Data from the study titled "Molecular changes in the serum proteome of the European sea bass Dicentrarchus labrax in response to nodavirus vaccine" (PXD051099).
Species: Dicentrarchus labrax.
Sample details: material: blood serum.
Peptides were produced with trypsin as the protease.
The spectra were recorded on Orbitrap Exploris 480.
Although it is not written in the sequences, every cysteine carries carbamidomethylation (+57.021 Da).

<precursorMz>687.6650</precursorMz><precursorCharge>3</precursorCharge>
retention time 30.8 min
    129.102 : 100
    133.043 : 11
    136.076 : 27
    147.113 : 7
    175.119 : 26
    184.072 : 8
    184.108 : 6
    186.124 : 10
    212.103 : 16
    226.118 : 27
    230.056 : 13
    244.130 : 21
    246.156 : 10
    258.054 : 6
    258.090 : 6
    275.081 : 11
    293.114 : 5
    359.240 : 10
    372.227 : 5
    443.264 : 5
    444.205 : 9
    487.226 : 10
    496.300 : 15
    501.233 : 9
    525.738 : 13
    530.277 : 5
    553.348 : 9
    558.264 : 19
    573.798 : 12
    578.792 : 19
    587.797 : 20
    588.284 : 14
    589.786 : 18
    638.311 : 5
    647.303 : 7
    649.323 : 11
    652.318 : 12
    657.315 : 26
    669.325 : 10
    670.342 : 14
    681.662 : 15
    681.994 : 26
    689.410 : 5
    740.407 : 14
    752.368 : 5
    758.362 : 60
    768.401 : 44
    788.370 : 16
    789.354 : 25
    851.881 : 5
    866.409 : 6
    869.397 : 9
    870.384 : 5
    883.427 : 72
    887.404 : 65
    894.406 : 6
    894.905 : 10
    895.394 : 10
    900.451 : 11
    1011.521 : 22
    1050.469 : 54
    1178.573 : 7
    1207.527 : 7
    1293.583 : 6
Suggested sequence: no peptide assigned
Measured neutral mass: 2059.973 Da